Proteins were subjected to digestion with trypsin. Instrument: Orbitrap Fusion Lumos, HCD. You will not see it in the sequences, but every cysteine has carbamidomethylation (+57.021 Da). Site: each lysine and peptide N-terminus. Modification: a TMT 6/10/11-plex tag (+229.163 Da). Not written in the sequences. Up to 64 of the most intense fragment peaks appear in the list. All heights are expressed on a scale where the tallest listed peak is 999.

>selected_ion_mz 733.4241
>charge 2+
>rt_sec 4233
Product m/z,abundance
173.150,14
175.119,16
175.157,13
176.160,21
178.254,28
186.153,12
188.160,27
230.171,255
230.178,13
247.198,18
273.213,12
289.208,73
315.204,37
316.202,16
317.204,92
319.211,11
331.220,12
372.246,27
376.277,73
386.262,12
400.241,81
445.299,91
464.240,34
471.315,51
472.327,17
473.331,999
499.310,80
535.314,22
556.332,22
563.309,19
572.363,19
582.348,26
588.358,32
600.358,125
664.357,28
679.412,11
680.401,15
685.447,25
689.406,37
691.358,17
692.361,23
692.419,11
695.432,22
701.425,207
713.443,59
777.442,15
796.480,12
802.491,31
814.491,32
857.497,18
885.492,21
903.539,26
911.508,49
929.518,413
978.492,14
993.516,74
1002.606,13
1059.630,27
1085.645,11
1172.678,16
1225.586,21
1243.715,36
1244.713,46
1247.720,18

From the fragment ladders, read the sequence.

In neutral form, the 2+ precursor at m/z 733.4241 has a mass of 1464.834 Da.

y series, C-terminal residue first, counted from water plus a proton (19.018):
y1 376.277: +357.259 = K(+229.16)
y2 473.331: +97.054 = P
y3 588.358: +115.027 = D
y4 689.406: +101.048 = T
y5 802.491: +113.085 = L/I
y6 903.539: +101.048 = T
y7 1002.606: +99.067 = V
Subtracting the last y ion from MH+: 463.23 = tentatively M(+15.99) + S, after taking off the terminal +229.16, order unknown

b series, read from the N-terminus, beginning at a proton (1.007):
b1 317.204: +316.197 = S with the terminal +229.16
b2 464.240: +147.036 = M(+15.99)
b3 563.309: +99.069 = V
b4 664.357: +101.048 = T
b5 777.442: +113.085 = L/I
b7 993.516: +216.074 = tentatively D + T, or E + S, order unknown
From the last b ion to the whole peptide (MH+ - H2O): 454.31 = tentatively K(+229.16) + P, order unknown

We match the spectrum to SM[Oxidation]VTITDPK, calculated mass 1464.826 Da. Telling L from I takes more than these masses.

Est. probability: 0.99
Fragment annotation: y2 at 473.331; b7-CH4SO at 929.518; whole tag at 230.171; p-CH4SO++ at 701.425; b4-CH4SO at 600.358; b1 at 317.204; b2-CH4SO at 400.241; b3-CH4SO at 499.310; b7 at 993.516; a1 at 289.208; y1 at 376.277; b5-CH4SO at 713.443; y4 at 689.406; b2 at 464.240; y3 at 588.358; b6-CH4SO at 814.491; y5 at 802.491; b4 at 664.357; y6 at 903.539; a3 at 535.314; b3 at 563.309; b5 at 777.442; y7 at 1002.606; y8-CH4SO at 1085.645